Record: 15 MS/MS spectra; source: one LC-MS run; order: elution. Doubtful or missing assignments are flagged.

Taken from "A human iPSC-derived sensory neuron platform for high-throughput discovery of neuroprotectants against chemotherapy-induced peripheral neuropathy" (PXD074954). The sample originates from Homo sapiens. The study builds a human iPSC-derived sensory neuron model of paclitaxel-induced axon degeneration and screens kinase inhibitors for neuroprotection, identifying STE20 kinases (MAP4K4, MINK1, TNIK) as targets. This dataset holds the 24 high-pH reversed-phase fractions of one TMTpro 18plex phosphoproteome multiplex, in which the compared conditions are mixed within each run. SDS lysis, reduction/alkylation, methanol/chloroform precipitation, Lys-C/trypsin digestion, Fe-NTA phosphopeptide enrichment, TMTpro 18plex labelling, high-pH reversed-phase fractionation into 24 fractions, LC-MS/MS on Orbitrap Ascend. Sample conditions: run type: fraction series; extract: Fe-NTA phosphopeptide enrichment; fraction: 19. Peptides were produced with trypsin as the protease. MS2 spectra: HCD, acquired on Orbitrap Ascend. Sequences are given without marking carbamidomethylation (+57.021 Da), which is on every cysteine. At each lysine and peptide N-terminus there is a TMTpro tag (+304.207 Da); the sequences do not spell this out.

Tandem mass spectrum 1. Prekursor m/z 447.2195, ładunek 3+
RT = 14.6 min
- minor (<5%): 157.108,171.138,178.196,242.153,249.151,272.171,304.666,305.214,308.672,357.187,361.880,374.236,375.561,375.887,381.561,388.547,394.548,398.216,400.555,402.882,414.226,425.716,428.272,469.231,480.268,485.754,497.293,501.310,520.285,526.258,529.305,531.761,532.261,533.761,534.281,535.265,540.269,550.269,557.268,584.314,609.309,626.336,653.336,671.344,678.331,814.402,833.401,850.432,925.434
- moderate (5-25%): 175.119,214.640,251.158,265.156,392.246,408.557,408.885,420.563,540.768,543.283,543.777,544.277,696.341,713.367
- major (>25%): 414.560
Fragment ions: y1 +R 175.119, y3 +PR 428.272, y3++ 214.640, b1 +S 392.246, b2 +H 529.305, b2++ 265.156, b3++ +S 308.672, y1-H2O 157.108, y4-H3PO4 497.293, y4-H3PO4++ 249.151, y5-H3PO4 626.336, y6-H3PO4 713.367, y6-H3PO4++ 357.187, y7-H3PO4 850.432, y7-H3PO4++ 425.716, b5-H3PO4 814.402, b7-H3PO4++ 534.281, a2 501.310, p-H3PO4+++ 414.560, whole tag 305.214
Likeliest peptide: SHSES(ph)PRR 0.95
From protein: Cyclin-L1 (CCNL1, Q9UK58)
Precursor neutral mass: 1338.637 Da

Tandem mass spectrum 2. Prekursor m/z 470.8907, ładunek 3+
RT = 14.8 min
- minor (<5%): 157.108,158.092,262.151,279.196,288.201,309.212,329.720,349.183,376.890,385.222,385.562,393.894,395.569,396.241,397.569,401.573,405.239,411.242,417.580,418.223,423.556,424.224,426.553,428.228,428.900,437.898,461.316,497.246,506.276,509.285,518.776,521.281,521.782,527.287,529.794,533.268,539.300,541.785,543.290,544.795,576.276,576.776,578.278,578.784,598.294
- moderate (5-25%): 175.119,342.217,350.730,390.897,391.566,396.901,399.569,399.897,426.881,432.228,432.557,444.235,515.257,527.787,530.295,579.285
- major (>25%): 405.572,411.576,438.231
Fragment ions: y1 +R 175.119, y2 +S 262.151, y3 +S 349.183, b1 +R 461.316, b2++ +R 309.212, y1-H2O 157.108, y1-NH3 158.092, y5-H3PO4 515.257, b3-H3PO4++ 350.730, p-H3PO4+++ 438.231
Likeliest peptide: RRT(ph)PS(ph)SSR 0.85; alternatively RRT(ph)PSS(ph)SR 0.10
From protein: Serine/arginine-rich splicing factor 11 (SRSF11, Q05519)
Precursor neutral mass: 1409.650 Da

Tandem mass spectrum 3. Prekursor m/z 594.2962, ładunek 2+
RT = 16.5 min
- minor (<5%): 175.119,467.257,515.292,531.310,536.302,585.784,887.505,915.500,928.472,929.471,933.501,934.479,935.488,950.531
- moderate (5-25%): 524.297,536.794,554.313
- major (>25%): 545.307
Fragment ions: y1 +R 175.119, b6-H3PO4 915.500, p-H3PO4++ 545.307, p-NH3++ 585.784
Likeliest peptide: RAGS(ph)QER 0.60; alternatively something unlisted 0.40
Precursor neutral mass: 1186.578 Da

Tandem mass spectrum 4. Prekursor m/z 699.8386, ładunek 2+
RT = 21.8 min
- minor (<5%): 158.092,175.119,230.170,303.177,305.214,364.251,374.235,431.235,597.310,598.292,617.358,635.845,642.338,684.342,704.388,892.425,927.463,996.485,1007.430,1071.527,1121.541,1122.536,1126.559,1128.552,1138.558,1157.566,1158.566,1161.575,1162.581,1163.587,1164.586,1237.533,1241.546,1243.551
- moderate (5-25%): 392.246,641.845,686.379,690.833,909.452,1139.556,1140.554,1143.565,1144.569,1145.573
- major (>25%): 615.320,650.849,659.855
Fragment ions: y1 +R 175.119, y3 +GA 303.177, y4 +Q 431.235, y6 +PS 615.320, y9 +PQS(ph) 1007.430, b1 +S 392.246, b3 +PQ 617.358, y1-NH3 158.092, y6-H2O 597.310, y6-NH3 598.292, y7-H3PO4 684.342, y9-H3PO4 909.452, b4-H3PO4 686.379, a1 364.251, p-H3PO4++ 650.849, p-H2O++ 690.833, whole tag 305.214
Likeliest peptide: SPQS(ph)PSQGAR 0.98
From protein: Proline-rich basic protein 1 (PROB1, E7EW31)
Precursor neutral mass: 1397.663 Da

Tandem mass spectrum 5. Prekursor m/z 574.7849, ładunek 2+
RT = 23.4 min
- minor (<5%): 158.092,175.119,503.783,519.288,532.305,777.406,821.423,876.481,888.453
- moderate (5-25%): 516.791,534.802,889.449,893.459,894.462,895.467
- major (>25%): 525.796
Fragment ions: y1 +R 175.119, y5 519.288, y1-NH3 158.092, b3-H3PO4 532.305, b6-H3PO4 777.406, b7-H3PO4 876.481, p-H3PO4++ 525.796
Likeliest peptide: S(ph)ASTSGVR 0.50; alternatively SAS(ph)TSGVR 0.40
From protein: Neuronal tyrosine-phosphorylated phosphoinositide-3-kinase adapter 1 (NYAP1, Q6ZVC0)
Precursor neutral mass: 1147.555 Da

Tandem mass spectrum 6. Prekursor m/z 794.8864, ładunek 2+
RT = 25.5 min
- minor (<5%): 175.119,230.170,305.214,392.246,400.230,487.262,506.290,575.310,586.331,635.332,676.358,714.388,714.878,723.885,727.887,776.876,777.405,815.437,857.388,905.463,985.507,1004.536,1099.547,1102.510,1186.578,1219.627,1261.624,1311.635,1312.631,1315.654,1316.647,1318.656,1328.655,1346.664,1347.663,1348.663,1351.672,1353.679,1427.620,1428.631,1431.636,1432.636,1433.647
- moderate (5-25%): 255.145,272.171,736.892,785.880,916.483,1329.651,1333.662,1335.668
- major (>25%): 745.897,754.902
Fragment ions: y1 +R 175.119, y2 +P 272.171, y3 +Q 400.230, y4 +S 487.262, y5 +V 586.331, y6 +Q 714.388, y7 +T 815.437, y8 +T 916.483, b1 +S 392.246, b2 +N 506.290, b7 1102.510, y2-NH3 255.145, y9-H3PO4 985.507, y10-H3PO4 1099.547, b3-H3PO4 575.310, b4-H3PO4 676.358, b5-H3PO4 777.405, b6-H3PO4 905.463, b7-H3PO4 1004.536, b9-H3PO4 1219.627, p-H3PO4++ 745.897, p-H2O++ 785.880, whole tag 305.214
Likeliest peptide: SNS(ph)TTQVSQPR 0.98
From protein: Centrosomal protein of 131 kDa (CEP131, Q9UPN4)
Precursor neutral mass: 1587.758 Da

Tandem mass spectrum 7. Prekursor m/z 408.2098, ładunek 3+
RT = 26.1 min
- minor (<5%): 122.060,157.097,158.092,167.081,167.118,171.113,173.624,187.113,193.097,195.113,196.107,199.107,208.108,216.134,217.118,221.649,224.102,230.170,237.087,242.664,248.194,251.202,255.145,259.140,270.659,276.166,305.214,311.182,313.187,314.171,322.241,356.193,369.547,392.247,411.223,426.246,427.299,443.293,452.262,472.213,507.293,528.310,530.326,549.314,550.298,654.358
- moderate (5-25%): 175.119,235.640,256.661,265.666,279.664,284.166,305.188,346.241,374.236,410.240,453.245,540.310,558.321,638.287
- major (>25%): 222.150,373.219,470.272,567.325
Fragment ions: y1 +R 175.119, y2 +T 276.166, y3 +P 373.219, y3++ 187.113, y4 +P 470.272, y4++ 235.640, y5 +P 567.325, y5++ 284.166, y6 +S 654.358, b1 +S(ph) 472.213, y1-NH3 158.092, y2-NH3 259.140, y3-NH3 356.193, y4-H2O 452.262, y4-NH3 453.245, y5-H2O 549.314, y5-NH3 550.298, b3-H3PO4 558.321, b3-H2O 638.287, int. PP-CO 167.118, int. PT-CO 171.113, int. PP 195.113, int. PT 199.107, whole tag 305.214
Likeliest peptide: S(ph)PSPPPTR 0.95
From protein: Serine/arginine repetitive matrix protein 1 (SRRM1, Q8IYB3)
Precursor neutral mass: 1221.608 Da

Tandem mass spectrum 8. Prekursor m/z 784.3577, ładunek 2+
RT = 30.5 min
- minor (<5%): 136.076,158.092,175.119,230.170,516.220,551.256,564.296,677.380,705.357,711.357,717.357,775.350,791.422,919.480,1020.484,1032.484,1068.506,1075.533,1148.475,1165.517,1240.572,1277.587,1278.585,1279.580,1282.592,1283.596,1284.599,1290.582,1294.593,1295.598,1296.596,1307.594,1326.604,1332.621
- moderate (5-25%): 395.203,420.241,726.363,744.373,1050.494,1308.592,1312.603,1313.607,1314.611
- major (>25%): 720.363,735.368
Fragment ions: y1 +R 175.119, y3 +GY 395.203, y10 1148.475, b1 +D 420.241, b3 +GS 564.296, b4 +L 677.380, b5 +N 791.422, b6 +Q 919.480, y1-NH3 158.092, y5-H3PO4 551.256, y10-H3PO4 1050.494, b8-H3PO4 1075.533, p-H3PO4++ 735.368, p-H2O++ 775.350, immonium Y 136.076
Likeliest peptide: DGSLNQSS(ph)GYR 0.55; alternatively DGSLNQS(ph)SGYR 0.45
From protein: Tyrosine-protein kinase Fyn (FYN, P06241)
Precursor neutral mass: 1566.701 Da

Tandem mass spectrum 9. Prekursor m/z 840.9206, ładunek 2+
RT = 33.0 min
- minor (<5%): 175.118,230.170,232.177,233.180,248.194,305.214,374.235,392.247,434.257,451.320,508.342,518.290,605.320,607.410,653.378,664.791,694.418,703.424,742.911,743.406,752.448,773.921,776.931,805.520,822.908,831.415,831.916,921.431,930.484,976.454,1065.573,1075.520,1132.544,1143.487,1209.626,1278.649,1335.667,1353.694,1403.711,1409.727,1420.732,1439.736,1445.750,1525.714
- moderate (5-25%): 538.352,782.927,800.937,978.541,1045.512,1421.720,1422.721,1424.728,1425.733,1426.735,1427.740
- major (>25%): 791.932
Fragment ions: y1 +K 451.320, y2 +S 538.352, y3 +D 653.378, y4 +V 752.448, y6 +PE 978.541, y7 +S 1065.573, b1 +S 392.247, b8 1143.487, b3-H3PO4 518.290, b4-H3PO4 605.320, b6-H3PO4 831.415, b7-H3PO4 930.484, b8-H3PO4 1045.512, b9-H3PO4 1132.544, p-H3PO4++ 791.932, p-H2O++ 831.916, whole tag 305.214
Likeliest peptide: SGS(ph)SPEVDSK 0.85; alternatively SGSS(ph)PEVDSK 0.05; alternatively S(ph)GSSPEVDSK 0.05
From protein: Serine/arginine repetitive matrix protein 2 (SRRM2, Q9UQ35)
Precursor neutral mass: 1679.827 Da

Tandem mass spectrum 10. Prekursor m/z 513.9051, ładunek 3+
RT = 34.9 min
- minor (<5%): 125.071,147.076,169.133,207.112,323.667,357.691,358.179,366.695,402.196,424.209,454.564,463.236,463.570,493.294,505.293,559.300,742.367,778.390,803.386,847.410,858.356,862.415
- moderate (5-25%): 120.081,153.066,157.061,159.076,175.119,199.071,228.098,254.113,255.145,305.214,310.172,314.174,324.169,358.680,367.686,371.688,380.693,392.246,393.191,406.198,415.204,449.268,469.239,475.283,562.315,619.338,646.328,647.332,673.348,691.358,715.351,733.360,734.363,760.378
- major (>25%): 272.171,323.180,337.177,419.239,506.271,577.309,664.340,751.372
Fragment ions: y1 +R 175.119, y2 +P 272.171, y3 +F 419.239, y4 +S 506.271, y5 +A 577.309, y6 +S 664.340, y7 +S 751.372, b1 +S 392.246, b2 +T 493.294, y2-NH3 255.145, y5-H2O 559.300, y6-H2O 646.328, y6-H2O++ 323.667, y7-H2O 733.360, b2-H2O 475.283, b3-H3PO4 562.315, b4-H3PO4 691.358, b5-H3PO4 778.390, b5-H2O 858.356, int. SA 159.076, immonium F 120.081, whole tag 305.214
Likeliest peptide: STS(ph)ESSASFPR 0.90; alternatively ST(ph)SESSASFPR 0.05
From protein: KICSTOR complex protein SZT2 (SZT2, Q5T011)
Precursor neutral mass: 1538.693 Da

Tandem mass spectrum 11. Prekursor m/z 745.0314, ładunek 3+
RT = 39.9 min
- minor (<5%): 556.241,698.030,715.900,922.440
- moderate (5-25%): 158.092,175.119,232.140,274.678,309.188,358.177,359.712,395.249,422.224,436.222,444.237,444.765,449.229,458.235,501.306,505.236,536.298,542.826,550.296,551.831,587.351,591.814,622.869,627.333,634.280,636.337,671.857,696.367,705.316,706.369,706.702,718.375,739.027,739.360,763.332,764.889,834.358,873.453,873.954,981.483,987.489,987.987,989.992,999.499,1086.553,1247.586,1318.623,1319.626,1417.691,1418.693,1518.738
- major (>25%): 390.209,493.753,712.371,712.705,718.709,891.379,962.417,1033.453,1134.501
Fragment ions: y1 +R 175.119, y2 +G 232.140, y4 +GT 390.209, y5 +D 505.236, y6 +E 634.280, y7 +A 705.316, y8 +E 834.358, y9 +G 891.379, y10 +A 962.417, y11 +A 1033.453, y12 +T 1134.501, y13 +L 1247.586, y14 +A 1318.623, y15 +V 1417.691, y16 +T 1518.738, b2++ +SR 274.678, b3++ +S(ph) 358.177, b5++ +TV 458.235, b6++ +A 493.753, b7++ +L 550.296, b9++ +TA 636.337, b10++ +A 671.857, b12++ +GE 764.889, b15++ +AED 922.440, y1-NH3 158.092, b3-H3PO4++ 309.188, b4-H3PO4++ 359.712, b5-H2O++ 449.229, b6-H3PO4++ 444.765, b7-H3PO4++ 501.306, b8-H3PO4++ 551.831, b8-H2O++ 591.814, b9-H3PO4++ 587.351, b9-H2O++ 627.333, b10-H3PO4++ 622.869, b12-H3PO4++ 715.900, b15-H3PO4++ 873.453, p-H3PO4+++ 712.371, p-H2O+++ 739.027, p-NH3+++ 739.360, p-H3PO4+++ M+1 712.705, b15-H3PO4++ M+1 873.954, y14 M+1 1319.626, y15 M+1 1418.693
Likeliest peptide: SRS(ph)TVALTAAGEAEDGTGR 0.70; alternatively S(ph)RSTVALTAAGEAEDGTGR 0.25
From protein: Protein Shroom2 (SHROOM2, Q13796)
Precursor neutral mass: 2232.072 Da

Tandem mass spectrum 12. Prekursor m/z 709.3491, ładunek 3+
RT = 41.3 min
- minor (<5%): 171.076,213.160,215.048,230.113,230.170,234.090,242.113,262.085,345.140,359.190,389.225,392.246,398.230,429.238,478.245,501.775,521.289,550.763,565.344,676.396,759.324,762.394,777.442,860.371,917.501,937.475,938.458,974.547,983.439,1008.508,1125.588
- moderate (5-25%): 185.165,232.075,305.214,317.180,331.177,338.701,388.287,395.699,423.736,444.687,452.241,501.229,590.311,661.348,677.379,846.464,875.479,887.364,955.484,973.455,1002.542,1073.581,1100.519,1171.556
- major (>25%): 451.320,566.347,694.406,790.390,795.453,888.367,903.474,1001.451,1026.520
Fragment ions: y1 +K 451.320, y2 +D 566.347, y3 +Q 694.406, y4 +T 795.453, y4++ 398.230, y5 +C 955.484, y5++ 478.245, y6 +A 1026.520, y7 +V 1125.588, b1 +S 392.246, b2 +E 521.289, b4 +S(ph)A 759.324, b5 +E 888.367, b6 +L 1001.451, b7 +V 1100.519, b8 +A 1171.556, y3-H2O 676.396, y3-NH3 677.379, y3-H2O++ 338.701, y4-H2O 777.442, y4-H2O++ 389.225, y5-H2O 937.475, y5-NH3 938.458, y6-H2O 1008.508, b3-H3PO4 590.311, b4-H3PO4 661.348, b5-H3PO4 790.390, b6-H3PO4 903.474, b6-H2O 983.439, b7-H3PO4 1002.542, b8-H3PO4 1073.581, a5 860.371, a6 973.455, int. LV-CO 185.165, int. LV 213.160, int. TQ 230.113, int. AC 232.075, int. CT-CO 234.090, int. CT 262.085, int. TQD 345.140, whole tag 305.214
Likeliest peptide: SES(ph)AELVACTQDK 0.98
From protein: Transcription factor HIVEP2 (HIVEP2, P31629)
Precursor neutral mass: 2125.025 Da

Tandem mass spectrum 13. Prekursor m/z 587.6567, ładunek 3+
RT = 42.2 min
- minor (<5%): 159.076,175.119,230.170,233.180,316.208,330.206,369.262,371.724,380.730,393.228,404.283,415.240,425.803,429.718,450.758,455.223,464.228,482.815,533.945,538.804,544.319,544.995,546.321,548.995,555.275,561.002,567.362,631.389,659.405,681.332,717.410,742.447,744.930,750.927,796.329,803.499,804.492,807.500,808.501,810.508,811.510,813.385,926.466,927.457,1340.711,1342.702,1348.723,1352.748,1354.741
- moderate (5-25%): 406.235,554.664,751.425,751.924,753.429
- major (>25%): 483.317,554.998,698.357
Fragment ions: y1 +R 175.119, y7 796.329, b1++ +K 369.262, b2++ +L 425.803, b3++ +D 483.317, b5++ +PA 567.362, b6++ +Q 631.389, y7-H3PO4 698.357, y8-H3PO4 813.385, y9-H3PO4 926.466, b9-H3PO4++ 744.930, p-H3PO4+++ 554.998, int. SA 159.076, int. PAQSA 455.223
Likeliest peptide: KLDPAQSAS(ph)R 0.50; alternatively KLDPAQS(ph)ASR 0.45
From protein: Spectrin alpha chain, non-erythrocytic 1 (SPTAN1, Q13813)
Precursor neutral mass: 1759.948 Da

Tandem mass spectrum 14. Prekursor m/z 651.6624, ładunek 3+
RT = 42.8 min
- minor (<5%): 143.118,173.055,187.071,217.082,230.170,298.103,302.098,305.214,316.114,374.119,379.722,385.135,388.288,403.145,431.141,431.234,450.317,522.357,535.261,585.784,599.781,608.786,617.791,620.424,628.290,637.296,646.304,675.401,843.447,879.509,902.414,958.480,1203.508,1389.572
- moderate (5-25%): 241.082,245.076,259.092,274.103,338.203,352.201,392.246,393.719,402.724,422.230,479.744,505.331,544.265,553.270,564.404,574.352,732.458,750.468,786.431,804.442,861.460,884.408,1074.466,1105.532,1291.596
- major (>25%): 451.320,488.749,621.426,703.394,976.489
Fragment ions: y1 +K 451.320, y2 +L 564.404, y3 +G 621.426, y4 +E 750.468, y5 +E 879.509, b1 +S 392.246, b2 +I 505.331, b5 +S(ph)ET 902.414, b7 +GD 1074.466, b8 +E 1203.508, b10 +EG 1389.572, y4-H2O 732.458, b3-H3PO4 574.352, b4-H3PO4 703.394, b5-H3PO4 804.442, b5-H2O 884.408, b6-H3PO4 861.460, b7-H3PO4 976.489, b8-H3PO4 1105.532, b10-H3PO4 1291.596, int. GD 173.055, int. EG 187.071, int. DE-CO 217.082, int. EE-H2O 241.082, int. DE 245.076, int. EE 259.092, int. TGD 274.103, int. EEG-H2O 298.103, int. GDE 302.098, int. EEG 316.114, int. DEE 374.119, int. ETGD 403.145, int. GDEE 431.141, whole tag 305.214
Likeliest peptide: SIS(ph)ETGDEEGLK 0.99
From protein: Bromodomain and PHD finger-containing protein 3 (BRPF3, Q9ULD4)
Precursor neutral mass: 1951.965 Da

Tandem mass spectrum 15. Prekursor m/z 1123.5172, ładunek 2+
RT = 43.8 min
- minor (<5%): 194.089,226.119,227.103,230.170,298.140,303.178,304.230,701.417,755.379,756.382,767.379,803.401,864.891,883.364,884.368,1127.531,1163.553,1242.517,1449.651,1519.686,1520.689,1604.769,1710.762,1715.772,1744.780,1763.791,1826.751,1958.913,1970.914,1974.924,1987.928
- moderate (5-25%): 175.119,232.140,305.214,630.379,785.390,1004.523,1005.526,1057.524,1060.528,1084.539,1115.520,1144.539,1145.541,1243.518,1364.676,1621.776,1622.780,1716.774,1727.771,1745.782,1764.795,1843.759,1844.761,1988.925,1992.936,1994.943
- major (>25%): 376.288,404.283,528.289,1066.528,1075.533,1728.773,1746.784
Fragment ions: y1 +R 175.119, y2 +G 232.140, y3 +A 303.178, y5 +PQ 528.289, y8 +TSS(ph) 883.364, y11 +PFD 1242.517, b1 +V 404.283, b3 +PE 630.379, b4 +A 701.417, b7 +SSE 1004.523, y8-H3PO4 785.390, y11-H3PO4 1144.539, y17-H3PO4 1744.780, a1 376.288, int. PEA 298.140, whole tag 305.214, y8 M+1 884.368
Likeliest peptide: VPEASSEPFDTSS(ph)PQAGR 0.80; alternatively VPEASSEPFDT(ph)SSPQAGR 0.10; alternatively VPEASSEPFDTS(ph)SPQAGR 0.05
From protein: Zinc fingers and homeoboxes protein 3 (ZHX3, Q9H4I2)
Precursor neutral mass: 2245.020 Da